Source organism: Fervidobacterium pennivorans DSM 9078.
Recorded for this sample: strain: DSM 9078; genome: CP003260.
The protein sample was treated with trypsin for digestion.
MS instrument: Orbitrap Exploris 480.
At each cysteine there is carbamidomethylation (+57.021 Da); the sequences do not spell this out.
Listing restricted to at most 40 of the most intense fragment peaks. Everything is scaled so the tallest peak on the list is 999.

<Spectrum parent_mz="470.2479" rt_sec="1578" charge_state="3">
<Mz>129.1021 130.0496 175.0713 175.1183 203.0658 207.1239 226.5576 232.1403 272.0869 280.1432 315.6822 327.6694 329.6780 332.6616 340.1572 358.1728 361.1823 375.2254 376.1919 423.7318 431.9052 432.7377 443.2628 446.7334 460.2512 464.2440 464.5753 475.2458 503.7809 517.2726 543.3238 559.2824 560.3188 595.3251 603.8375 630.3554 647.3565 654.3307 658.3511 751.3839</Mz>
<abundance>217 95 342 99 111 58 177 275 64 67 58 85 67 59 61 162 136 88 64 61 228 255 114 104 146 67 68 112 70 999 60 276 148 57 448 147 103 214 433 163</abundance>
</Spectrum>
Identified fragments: 175.1183 y1 +R, 232.1403 y2 +G, 361.1823 y3 +E, 460.2512 y4 +V, 517.2726 y5 +G, 654.3307 y6 +H, 327.6694 y6 2+, 751.3839 y7 +P, 376.1919 y7 2+, 503.7809 y9 2+ +RV, 560.3188 y10 2+ +L, 603.8375 y11 2+ +S, 647.3565 y12 2+ +S, 431.9052 y12 3+, 203.0658 b2 +DS, 559.2824 b5 +SLR, 280.1432 b5 2+, 658.3511 b6 +V, 329.6780 b6 2+, 446.7334 b8 2+ +PH, 475.2458 b9 2+ +G, 595.3251 y11-NH3 2+, 272.0869 b3-H2O, 175.0713 a2, 630.3554 a6, 464.2440 p-H2O 3+, 464.5753 p-NH3 3+
Sequence: DSSLRVPHGVEGR (99%)
Modifications: none; Chemical formula: C58H97N21O20; Calculated monoisotopic mass: 1407.7219 Da; Error: -0.0 ppm; Backbone bonds with an ion: 12 of 12; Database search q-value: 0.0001; Protein match: DNA-directed RNA polymerase subunit beta (rpoB, H9UF09); Location: 888-900; Measured neutral mass: 1407.722 Da; Order not fixed by the main ion series: none